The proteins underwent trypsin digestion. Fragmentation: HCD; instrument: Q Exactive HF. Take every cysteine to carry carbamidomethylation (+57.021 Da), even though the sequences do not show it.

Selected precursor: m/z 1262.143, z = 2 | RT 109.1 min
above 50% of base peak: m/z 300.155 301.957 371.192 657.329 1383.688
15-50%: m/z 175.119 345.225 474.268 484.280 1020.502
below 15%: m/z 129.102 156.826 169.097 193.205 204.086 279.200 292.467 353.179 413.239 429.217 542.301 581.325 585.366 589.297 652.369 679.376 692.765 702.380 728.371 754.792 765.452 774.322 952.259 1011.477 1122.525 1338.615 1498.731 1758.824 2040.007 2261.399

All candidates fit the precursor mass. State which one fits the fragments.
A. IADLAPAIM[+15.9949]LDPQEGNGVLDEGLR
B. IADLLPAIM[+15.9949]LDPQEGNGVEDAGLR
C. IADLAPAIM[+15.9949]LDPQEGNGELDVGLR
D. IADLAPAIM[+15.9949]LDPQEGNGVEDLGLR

A, i.e. IADLAPAIM[+15.9949]LDPQEGNGVLDEGLR. Tally of matched b and y ions: 16 for A, 4 for B, 13 for C and 14 for D.

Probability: 99%
Assignments: 169.097 (AP internal), 175.119 (y1), 300.155 (b3), 345.225 (y3), 371.192 (ADLA internal), 413.239 (b4), 429.217 (PAIM[+15.9949] internal), 474.268 (y4), 484.280 (b5), 542.301 (PAIM[+15.9949]L internal), 581.325 (b6), 589.297 (y5), 652.369 (b7), 657.329 (PAIM[+15.9949]LD internal), 702.380 (y6), 765.452 (b8), 1020.502 (y19++), 1383.688 (y13), 1498.731 (y14), 1758.824 (y16), 2040.007 (y19)